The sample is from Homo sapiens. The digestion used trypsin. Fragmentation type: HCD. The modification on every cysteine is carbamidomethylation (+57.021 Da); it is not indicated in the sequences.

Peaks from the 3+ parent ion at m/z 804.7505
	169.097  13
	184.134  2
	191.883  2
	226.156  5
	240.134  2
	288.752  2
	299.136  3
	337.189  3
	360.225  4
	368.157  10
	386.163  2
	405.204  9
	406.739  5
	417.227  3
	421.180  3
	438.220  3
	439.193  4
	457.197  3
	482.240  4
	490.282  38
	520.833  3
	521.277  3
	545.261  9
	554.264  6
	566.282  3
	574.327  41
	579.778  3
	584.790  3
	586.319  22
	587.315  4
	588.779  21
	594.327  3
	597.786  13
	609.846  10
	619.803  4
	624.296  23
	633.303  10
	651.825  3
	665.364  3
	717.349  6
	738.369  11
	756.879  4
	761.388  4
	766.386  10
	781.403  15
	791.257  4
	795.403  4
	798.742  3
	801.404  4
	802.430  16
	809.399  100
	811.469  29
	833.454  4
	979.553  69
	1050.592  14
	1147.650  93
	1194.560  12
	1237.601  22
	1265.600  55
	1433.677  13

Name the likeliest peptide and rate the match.
[+43.0058]-THRGATAAPGSGSAPAPAPKPEAAAK, 99%

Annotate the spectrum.
- y(4), 360.23
- y(6), 586.32
- y(8), 811.47
- y(10), 979.55
- y(10)++, 490.28
- y(11), 1050.59
- y(12), 1147.65
- y(12)++, 574.33
- y(13)++, 609.85
- y(18)++, 802.43
- b(3), 438.22
- b(5), 566.28
- b(7), 738.37
- b(8), 809.40
- b(8)++, 405.20
- b(10)++, 482.24
- b(12)++, 554.26
- b(13), 1194.56
- b(13)++, 597.79
- b(14), 1265.60
- b(14)++, 633.30
- b(16), 1433.68
- b(16)++, 717.35
- b(18)++, 801.40
- b(12)-H2O++, 545.26
- b(13)-H2O++, 588.78
- b(14)-H2O++, 624.30
- b(17)-H2O++, 756.88
- a(8), 781.40
- a(14), 1237.60
- precursor-H2O+++, 798.74
- int. AP, 169.10
- int. PK, 226.16
- int. AAP, 240.13
- int. PGSG, 299.14
- int. APAP, 337.19
- int. PKPEAA, 594.33

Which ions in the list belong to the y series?
y4, y6, y8, y10, y11, y12, y13 and y18.